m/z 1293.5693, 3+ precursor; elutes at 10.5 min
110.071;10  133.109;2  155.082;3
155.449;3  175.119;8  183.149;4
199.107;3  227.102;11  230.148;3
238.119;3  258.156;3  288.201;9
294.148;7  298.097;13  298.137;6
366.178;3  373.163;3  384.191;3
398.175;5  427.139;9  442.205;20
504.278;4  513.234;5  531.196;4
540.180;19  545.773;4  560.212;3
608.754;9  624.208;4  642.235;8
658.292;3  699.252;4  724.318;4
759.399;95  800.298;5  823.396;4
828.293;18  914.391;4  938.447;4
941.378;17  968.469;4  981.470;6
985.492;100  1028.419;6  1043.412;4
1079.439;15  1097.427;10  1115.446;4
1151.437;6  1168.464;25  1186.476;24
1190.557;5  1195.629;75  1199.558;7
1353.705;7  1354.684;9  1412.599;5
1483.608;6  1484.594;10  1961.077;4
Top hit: C[Carbamidomethyl]HESQGELSSAPEAPGTQEGPTC[Carbamidomethyl]DGTPLPEPGTSELR, firm, 99%
Mods: carbamidomethylation on C1 and carbamidomethylation on C23
Theoretical neutral mass: 3877.7007 Da
Precursor error: -3.8 ppm
Share of listed intensity explained: 72%
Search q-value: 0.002
Fragment assignments: y(1) (175.12), y(2) (288.20), y(4) (504.28), y(7) (759.40), y(9) (985.49), y(11) (1195.63), y(13) (1353.71), b(2) (298.10), b(3) (427.14), b(5) (642.24), b(6) (699.25), b(7) (828.29), b(8) (941.38), b(9) (1028.42), b(10) (1115.45), b(11) (1186.48), b(14) (1483.61), y(9)-NH3 (968.47), b(10)-H2O (1097.43), b(11)-H2O (1168.46), a(7) (800.30), int(PG) (155.08), int(PT) (199.11), int(PE) (227.10), int(APE) (298.14), int(PGTQ) (384.19), int(PGTQE) (513.23), imm H (110.07)

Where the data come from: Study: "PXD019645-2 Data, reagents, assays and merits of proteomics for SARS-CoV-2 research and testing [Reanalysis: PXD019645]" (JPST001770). The proteins had been digested by trypsin. The measurements were made on Orbitrap Fusion Lumos.